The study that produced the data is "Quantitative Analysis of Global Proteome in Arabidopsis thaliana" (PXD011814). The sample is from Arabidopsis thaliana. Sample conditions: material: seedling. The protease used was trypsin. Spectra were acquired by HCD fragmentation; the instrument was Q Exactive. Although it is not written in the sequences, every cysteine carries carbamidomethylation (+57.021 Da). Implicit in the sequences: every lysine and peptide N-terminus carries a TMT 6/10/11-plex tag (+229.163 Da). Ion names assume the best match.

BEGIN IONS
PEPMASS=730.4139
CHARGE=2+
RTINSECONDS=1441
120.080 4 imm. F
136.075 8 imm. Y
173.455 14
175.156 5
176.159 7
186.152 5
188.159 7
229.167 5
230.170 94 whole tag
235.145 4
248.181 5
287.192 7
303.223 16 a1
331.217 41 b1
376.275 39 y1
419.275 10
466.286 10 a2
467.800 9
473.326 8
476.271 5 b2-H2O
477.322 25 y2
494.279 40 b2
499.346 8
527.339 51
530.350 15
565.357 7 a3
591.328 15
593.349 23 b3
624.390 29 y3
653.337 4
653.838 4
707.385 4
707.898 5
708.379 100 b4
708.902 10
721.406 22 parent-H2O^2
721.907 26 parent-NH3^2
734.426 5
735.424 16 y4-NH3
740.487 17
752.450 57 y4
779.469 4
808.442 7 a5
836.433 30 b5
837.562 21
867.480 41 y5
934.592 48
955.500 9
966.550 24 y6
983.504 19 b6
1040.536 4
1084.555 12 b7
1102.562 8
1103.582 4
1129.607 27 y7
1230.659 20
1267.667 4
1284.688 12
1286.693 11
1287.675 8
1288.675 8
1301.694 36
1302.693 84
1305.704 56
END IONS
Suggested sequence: TYVDQFTK (near certain, 99%)
PTMs: only the fixed ones; Mass error: +0.6 ppm; Share of listed intensity explained: 56%; Bond coverage: 7 of 7; Order not fixed by the main ion series: none